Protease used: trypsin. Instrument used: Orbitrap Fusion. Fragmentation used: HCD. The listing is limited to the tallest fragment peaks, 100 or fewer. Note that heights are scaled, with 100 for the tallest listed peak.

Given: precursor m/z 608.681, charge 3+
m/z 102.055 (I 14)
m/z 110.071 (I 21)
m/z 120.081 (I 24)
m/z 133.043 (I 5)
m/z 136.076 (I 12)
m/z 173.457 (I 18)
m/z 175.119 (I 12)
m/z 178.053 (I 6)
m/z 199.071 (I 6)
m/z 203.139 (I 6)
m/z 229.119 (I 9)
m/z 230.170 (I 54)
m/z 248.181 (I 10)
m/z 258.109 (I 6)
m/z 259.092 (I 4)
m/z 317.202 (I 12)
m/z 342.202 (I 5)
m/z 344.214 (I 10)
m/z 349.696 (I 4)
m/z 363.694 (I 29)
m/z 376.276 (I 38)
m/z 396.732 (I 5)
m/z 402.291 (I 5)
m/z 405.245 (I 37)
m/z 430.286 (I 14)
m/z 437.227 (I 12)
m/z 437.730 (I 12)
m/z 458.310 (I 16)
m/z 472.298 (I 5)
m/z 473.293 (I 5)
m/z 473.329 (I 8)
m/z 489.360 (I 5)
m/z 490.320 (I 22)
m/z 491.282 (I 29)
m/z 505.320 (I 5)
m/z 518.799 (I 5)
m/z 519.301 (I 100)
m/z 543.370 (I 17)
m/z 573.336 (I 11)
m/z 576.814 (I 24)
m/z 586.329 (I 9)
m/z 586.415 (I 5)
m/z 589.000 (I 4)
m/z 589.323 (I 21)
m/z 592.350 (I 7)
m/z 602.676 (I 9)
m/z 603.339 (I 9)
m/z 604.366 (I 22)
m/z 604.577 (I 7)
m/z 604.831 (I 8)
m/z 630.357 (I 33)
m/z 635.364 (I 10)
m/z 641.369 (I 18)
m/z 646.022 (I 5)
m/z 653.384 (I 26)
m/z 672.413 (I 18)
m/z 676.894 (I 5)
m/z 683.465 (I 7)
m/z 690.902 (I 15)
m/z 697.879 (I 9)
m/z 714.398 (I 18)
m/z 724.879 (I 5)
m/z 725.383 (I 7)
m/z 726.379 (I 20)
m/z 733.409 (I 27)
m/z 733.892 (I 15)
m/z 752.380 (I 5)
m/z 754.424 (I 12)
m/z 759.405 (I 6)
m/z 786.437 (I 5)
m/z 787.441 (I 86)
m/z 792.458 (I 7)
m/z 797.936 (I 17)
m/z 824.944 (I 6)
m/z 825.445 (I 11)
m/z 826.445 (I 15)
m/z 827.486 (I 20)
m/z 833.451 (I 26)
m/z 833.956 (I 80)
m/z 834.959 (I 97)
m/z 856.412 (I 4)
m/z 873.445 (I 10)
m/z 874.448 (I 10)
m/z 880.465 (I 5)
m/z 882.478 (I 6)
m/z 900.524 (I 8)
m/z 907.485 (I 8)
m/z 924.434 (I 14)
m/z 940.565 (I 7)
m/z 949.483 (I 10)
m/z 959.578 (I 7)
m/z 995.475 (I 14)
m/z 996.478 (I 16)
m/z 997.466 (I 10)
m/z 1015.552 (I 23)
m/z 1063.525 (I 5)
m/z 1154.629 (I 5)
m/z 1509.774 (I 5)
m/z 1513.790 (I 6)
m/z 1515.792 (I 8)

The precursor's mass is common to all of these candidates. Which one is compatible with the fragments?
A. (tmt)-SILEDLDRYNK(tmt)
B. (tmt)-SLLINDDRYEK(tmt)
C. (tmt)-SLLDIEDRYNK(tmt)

Answer: A, (tmt)-SILEDLDRYNK(tmt). Matched b and y ion counts: 17 for A, 8 for B and 13 for C.

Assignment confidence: 99%
Labelled peaks: y1 = 376.276 | y2 = 490.320 | y3 = 653.384 | y4²⁺ = 405.245 | y6²⁺ = 519.301 | y7²⁺ = 576.814 | y9²⁺ = 697.879 | y10²⁺ = 754.424 | b1 = 317.202 | b2 = 430.286 | b3 = 543.370 | b4 = 672.413 | b5 = 787.441 | b6 = 900.524 | b7 = 1015.552 | b8²⁺ = 586.329 | b10²⁺ = 724.879 | y2-NH3 = 473.293 | y4-NH3 = 792.458 | y4-NH3²⁺ = 396.732 | y5-NH3 = 907.485 | b8-NH3 = 1154.629 | a2 = 402.291 | prec-H2O³⁺ = 602.676 | immonium E = 102.055 | immonium Y = 136.076 | whole tag = 230.170 | b10²⁺ isotope = 725.383